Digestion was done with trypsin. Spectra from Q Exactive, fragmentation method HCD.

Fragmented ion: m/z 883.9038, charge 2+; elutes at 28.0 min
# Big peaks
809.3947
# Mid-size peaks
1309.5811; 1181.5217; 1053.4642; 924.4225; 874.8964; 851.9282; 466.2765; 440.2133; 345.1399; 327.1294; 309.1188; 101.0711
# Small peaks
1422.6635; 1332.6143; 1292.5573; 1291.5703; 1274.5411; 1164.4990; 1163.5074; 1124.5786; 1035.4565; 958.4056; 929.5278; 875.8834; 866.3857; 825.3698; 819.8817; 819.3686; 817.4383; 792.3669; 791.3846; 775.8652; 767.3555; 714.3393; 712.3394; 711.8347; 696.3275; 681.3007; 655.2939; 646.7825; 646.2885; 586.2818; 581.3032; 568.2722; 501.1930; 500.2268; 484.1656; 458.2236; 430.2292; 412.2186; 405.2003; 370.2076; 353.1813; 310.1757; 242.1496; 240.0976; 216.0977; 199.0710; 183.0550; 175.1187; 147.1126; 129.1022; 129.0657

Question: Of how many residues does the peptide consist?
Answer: Length: 14 residues.

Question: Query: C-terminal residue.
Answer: It is lysine (K).

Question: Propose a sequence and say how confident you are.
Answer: ESQLQQEDPMDRYK
Confidence in the match: very strong

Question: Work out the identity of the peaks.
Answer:
101.0711	imm(Q)
129.1022	y1-H2O
147.1126	y1
199.0710	b2-H2O
216.0977	internal-SQ
242.1496	internal-QL
310.1757	y2
327.1294	b3-H2O
345.1399	b3
370.2076	internal-QLQ
430.2292	a4
440.2133	b4-H2O
458.2236	b4
466.2765	y3
500.2268	internal-PMDR
501.1930	internal-QQED
568.2722	b5-H2O
581.3032	y4
586.2818	b5
646.2885	y10-H2O++
646.7825	y10-NH3++
655.2939	y10++
696.3275	b6-H2O
711.8347	y11++
712.3394	y5
714.3393	b6
767.3555	y12-NH3++
775.8652	y12++
791.3846	y6-H2O
792.3669	y6-NH3
809.3947	y6
825.3698	b7-H2O
874.8964	p-H2O++
924.4225	y7
958.4056	b8
1035.4565	y8-H2O
1053.4642	y8
1163.5074	y9-H2O
1164.4990	y9-NH3
1181.5217	y9
1291.5703	y10-H2O
1292.5573	y10-NH3
1309.5811	y10
1422.6635	y11

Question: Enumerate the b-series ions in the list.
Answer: b3, b4, b5, b6 and b8.

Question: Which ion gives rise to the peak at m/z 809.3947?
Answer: Identity of m/z 809.3947: y6 - the last 6 residues (PMDRYK), charge 1+.

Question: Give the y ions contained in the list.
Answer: y1, y2, y3, y4, y5, y6, y7, y8, y9, y10, y11 and y12.